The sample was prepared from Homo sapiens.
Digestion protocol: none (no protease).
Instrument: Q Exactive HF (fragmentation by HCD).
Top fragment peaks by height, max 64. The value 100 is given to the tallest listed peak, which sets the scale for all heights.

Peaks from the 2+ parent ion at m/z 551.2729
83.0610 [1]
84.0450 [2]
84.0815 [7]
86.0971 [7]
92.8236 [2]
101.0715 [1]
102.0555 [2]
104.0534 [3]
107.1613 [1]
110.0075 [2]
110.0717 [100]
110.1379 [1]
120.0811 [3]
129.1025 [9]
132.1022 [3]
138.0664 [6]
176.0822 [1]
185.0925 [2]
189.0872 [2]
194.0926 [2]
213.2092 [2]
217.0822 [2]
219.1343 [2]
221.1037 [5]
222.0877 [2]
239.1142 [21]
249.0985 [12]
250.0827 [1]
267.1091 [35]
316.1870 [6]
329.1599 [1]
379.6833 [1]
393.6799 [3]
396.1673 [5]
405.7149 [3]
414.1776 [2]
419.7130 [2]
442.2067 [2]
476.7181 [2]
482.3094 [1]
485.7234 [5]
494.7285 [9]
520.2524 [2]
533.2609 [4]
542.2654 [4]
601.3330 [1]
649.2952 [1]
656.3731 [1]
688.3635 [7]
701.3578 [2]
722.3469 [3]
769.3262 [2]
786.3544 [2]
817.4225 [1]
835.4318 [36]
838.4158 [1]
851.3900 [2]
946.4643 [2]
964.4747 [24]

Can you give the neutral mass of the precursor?
1100.531 Da, calculated as (m/z − 1.00728) × 2.

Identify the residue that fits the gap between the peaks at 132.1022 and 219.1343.
Delta = 87.0321; match: serine (S) (residue mass 87.0320).

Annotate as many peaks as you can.
132.10 [y1], 219.13 [y2], 316.19 [y3], 601.33 [y5], 688.36 [y6], 835.43 [y7], 964.47 [y8], 267.11 [b2], 414.18 [b3], 329.16 [b5++], 786.35 [b6], 393.68 [b6++], 442.21 [b7++], 485.72 [b8++], 817.42 [y7-H2O], 946.46 [y8-H2O], 249.10 [b2-H2O], 396.17 [b3-H2O], 769.33 [b6-NH3], 476.72 [b8-H2O++], 239.11 [a2], 542.27 [parent-H2O++], 185.09 [internal-PS], 520.25 [internal-EFSR], 84.05 [imm E-H2O], 86.10 [imm L/I], 102.06 [imm E], 110.07 [imm H], 120.08 [imm F]

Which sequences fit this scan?
1) HEFSREPSL | 99%

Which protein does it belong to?
Repressor of RNA polymerase III transcription MAF1 homolog (MAF1, Q9H063), residues 116 to 124.

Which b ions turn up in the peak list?
b2, b3, b5, b6, b7 and b8.